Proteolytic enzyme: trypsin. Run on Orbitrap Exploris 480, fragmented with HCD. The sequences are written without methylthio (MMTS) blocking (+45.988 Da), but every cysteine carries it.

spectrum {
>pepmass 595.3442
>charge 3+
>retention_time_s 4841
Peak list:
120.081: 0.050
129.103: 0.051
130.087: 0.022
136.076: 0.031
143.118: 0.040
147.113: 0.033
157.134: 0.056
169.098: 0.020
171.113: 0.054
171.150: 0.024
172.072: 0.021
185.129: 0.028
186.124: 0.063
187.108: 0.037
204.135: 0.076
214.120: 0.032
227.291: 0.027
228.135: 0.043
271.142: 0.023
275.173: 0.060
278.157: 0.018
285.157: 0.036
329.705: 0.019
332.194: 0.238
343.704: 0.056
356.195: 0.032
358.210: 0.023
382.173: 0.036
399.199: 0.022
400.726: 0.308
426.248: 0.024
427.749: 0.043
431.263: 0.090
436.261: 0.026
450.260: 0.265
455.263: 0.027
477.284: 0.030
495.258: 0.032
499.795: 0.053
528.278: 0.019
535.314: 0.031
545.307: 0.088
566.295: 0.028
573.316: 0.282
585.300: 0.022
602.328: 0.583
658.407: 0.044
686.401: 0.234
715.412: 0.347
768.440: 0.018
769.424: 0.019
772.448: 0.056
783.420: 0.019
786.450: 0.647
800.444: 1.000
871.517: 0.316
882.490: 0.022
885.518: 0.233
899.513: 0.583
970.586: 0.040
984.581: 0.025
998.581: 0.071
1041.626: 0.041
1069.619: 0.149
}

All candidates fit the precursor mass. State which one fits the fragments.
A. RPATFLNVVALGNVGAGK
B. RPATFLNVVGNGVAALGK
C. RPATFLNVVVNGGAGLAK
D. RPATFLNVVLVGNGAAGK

Option A, RPATFLNVVALGNVGAGK.

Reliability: 99%
Peaks accounted for: 147.113 y_1, 204.135 y_2, 275.173 y_3, 332.194 y_4, 431.263 y_5, 545.307 y_6, 602.328 y_7, 715.412 y_8, 358.210 y_8++, 786.450 y_9, 885.518 y_10, 984.581 y_11, 426.248 b_4, 573.316 b_5, 686.401 b_6, 343.704 b_6++, 800.444 b_7, 400.726 b_7++, 899.513 b_8, 450.260 b_8++, 998.581 b_9, 499.795 b_9++, 1069.619 b_10, 535.314 b_10++, 129.103 y_1-H2O, 130.087 y_1-NH3, 186.124 y_2-H2O, 187.108 y_2-NH3, 528.278 y_6-NH3, 585.300 y_7-NH3, 769.424 y_9-NH3, 278.157 b_5-H2O++, 783.420 b_7-NH3, 882.490 b_8-NH3, 658.407 a_6, 772.448 a_7, 871.517 a_8, 970.586 a_9, 1041.626 a_10, 143.118 internal VA-CO, 157.134 internal AL-CO, 169.098 internal PA, 171.113 internal VA, 172.072 internal GN, 185.129 internal AL, 214.120 internal NV, 228.135 internal LN, 271.142 internal GNV, 285.157 internal LGN, 356.195 internal ALGN, 120.081 imm(F)